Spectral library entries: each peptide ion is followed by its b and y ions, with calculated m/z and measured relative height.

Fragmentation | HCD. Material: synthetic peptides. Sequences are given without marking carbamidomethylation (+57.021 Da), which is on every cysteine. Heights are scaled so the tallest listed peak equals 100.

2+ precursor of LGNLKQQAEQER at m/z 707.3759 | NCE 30
mz 888.417 | intensity 100 | id y7
mz 760.358 | intensity 54 | id y6
mz 632.300 | intensity 44 | id y5
mz 650.834 | intensity 29 | id y11 2+
mz 526.335 | intensity 25 | id b5
mz 561.263 | intensity 20 | id y4
mz 622.323 | intensity 19 | id y10 2+
mz 432.220 | intensity 15 | id y3
mz 175.119 | intensity 13 | id y1
mz 304.162 | intensity 8 | id y2
mz 654.393 | intensity 8 | id b6
mz 782.452 | intensity 7 | id b7
mz 171.113 | intensity 5 | id b2
mz 508.760 | intensity 5 | id y8 2+
mz 853.489 | intensity 5 | id b8
mz 982.532 | intensity 4 | id b9
mz 1300.660 | intensity 4 | id y11
mz 1243.639 | intensity 3 | id y10
mz 565.302 | intensity 2 | id y9 2+

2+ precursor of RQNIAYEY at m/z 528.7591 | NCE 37
mz 583.331 | intensity 100 | id b5
mz 182.081 | intensity 71 | id y1
mz 746.394 | intensity 47 | id b6
mz 512.294 | intensity 34 | id b4
mz 399.210 | intensity 29 | id b3
mz 875.437 | intensity 27 | id b7
mz 256.651 | intensity 4 | id b4 2+
mz 285.167 | intensity 4 | id b2
mz 292.169 | intensity 1 | id b5 2+
mz 311.124 | intensity 1 | id y2

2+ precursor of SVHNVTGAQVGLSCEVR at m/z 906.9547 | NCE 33
mz 1276.631 | intensity 100 | id y12
mz 1175.584 | intensity 56 | id y11
mz 438.210 | intensity 55 | id b4
mz 324.167 | intensity 50 | id b3
mz 1375.700 | intensity 50 | id y13
mz 1489.743 | intensity 39 | id y14
mz 820.398 | intensity 29 | id y7
mz 813.904 | intensity 24 | id y15 2+
mz 175.119 | intensity 19 | id y1
mz 537.278 | intensity 19 | id b5
mz 919.467 | intensity 19 | id y8
mz 1047.525 | intensity 19 | id y9
mz 274.187 | intensity 18 | id y2
mz 1118.562 | intensity 15 | id y10
mz 650.293 | intensity 11 | id y5
mz 638.326 | intensity 8 | id b6

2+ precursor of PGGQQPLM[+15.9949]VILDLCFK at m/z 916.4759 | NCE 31
mz 468.220 | intensity 100 | id b5
mz 340.162 | intensity 90 | id b4
mz 1364.732 | intensity 67 | id y11
mz 567.296 | intensity 54 | id y4
mz 908.491 | intensity 47 | id y7
mz 795.407 | intensity 41 | id y6
mz 294.181 | intensity 40 | id y2
mz 454.212 | intensity 39 | id y3
mz 682.323 | intensity 34 | id y5
mz 1007.559 | intensity 26 | id y8
mz 924.461 | intensity 23 | id b9
mz 1265.656 | intensity 17 | id b12
mz 147.113 | intensity 15 | id y1
mz 212.103 | intensity 14 | id b3
mz 825.392 | intensity 14 | id b8
mz 1037.545 | intensity 14 | id b10
mz 678.357 | intensity 10 | id b7
mz 1154.595 | intensity 10 | id y9
mz 155.081 | intensity 9 | id b2
mz 682.869 | intensity 9 | id y11 2+
mz 565.273 | intensity 7 | id b6
mz 1267.679 | intensity 7 | id y10
mz 1150.629 | intensity 4 | id b11
mz 1492.790 | intensity 3 | id y12